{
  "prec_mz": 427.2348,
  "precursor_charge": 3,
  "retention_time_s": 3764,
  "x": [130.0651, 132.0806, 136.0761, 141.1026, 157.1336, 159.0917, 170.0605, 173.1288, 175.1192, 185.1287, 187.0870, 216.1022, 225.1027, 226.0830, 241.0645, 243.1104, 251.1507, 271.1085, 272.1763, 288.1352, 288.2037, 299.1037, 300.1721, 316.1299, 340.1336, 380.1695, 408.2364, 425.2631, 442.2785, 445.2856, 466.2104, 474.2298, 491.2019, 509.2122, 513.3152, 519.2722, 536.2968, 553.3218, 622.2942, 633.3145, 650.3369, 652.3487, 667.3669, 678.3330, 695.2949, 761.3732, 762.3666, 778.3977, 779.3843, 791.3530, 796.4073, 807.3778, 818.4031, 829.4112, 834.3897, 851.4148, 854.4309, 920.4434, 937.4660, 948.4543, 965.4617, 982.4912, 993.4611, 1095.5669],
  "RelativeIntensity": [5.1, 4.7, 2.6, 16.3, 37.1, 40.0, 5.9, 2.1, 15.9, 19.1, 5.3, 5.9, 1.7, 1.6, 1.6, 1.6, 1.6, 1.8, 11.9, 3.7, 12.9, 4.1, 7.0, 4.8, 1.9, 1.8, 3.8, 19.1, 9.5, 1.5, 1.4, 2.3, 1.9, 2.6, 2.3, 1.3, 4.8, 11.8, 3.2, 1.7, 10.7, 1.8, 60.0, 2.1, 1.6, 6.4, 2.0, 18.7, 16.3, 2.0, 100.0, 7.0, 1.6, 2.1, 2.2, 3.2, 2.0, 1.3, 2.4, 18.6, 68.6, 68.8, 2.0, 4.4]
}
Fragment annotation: {"175.1192": "y1", "288.2037": "y2", "425.2631": "y3", "553.3218": "y4", "667.3669": "y5", "796.4073": "y6", "982.4912": "y7", "1095.5669": "y8", "185.1287": "b2", "408.2364": "y3-NH3", "536.2968": "y4-NH3", "650.3369": "y5-NH3", "778.3977": "y6-H2O", "779.3843": "y6-NH3", "965.4617": "y7-NH3", "157.1336": "a2", "243.1104": "int(NQ)", "251.1507": "int(HL)", "272.1763": "int(LW-CO)", "288.1352": "int(WE-CO)", "300.1721": "int(LW)", "316.1299": "int(WE)", "380.1695": "int(NQH)", "509.2122": "int(ENQH)", "159.0917": "imm. W"}
Likeliest peptide: LALWENQHLR [near certain]
Elemental formula: C58H90N18O15
Calculated mass: 1278.6833 Da
Error: -0.6 ppm
Matched intensity: 79%
Bond coverage: 8 of 9
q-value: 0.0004
Measured neutral mass: 1278.683 Da
Cleavage: one end was not made by the enzyme
Order not shown by the fragments: L1-A2

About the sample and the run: Sample conditions: organism: Cuerna striata; material: spermatostyles (pooled from several males); extract: SDS-PAGE gel slice, in-gel tryptic digest; fraction: gel slice 3. The proteins were cleaved with trypsin. Measurements were performed with Orbitrap Fusion Lumos as the instrument.